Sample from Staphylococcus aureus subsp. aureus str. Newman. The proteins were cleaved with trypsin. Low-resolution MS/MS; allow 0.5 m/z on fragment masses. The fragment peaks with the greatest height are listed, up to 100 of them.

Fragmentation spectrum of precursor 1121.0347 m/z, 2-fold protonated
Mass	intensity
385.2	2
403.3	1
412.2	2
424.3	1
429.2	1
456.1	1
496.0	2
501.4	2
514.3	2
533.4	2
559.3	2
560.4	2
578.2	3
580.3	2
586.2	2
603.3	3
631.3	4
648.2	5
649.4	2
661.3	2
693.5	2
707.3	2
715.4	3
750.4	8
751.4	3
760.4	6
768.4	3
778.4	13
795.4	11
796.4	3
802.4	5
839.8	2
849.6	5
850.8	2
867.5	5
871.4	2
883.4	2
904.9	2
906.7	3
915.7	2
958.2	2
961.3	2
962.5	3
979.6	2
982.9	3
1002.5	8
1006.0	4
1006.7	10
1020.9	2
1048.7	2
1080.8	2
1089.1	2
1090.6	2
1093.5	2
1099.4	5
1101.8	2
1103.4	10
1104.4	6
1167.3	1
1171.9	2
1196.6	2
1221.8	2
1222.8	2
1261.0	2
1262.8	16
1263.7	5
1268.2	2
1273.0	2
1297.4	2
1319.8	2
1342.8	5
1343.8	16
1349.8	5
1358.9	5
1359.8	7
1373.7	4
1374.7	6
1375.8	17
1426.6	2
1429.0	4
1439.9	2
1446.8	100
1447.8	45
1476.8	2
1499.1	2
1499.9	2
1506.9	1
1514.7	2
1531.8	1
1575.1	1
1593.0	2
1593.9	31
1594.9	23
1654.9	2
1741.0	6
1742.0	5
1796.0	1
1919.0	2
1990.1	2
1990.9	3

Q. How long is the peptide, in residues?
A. It contains 20 residues.

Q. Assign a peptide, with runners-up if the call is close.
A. AEDNAFFPSPYSLSQYTAPK[+8.0142]
Reliability: 99%

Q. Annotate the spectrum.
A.
631.3	b6-NH3
648.2	b6
649.4	b6 iso1
715.4	y6
778.4	b7-NH3
795.4	b7
796.4	b7 iso1
802.4	y7
906.7	y16++
962.5	b9-NH3
979.6	b9
1002.5	y9
1262.8	y11
1263.7	y11 iso1
1349.8	y12
1446.8	y13
1447.8	y13 iso1
1593.9	y14
1594.9	y14 iso1
1654.9	b15
1741.0	y15
1742.0	y15 iso1
1990.1	b18
1990.9	b18 iso1

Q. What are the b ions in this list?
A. b6, b7, b9, b15 and b18.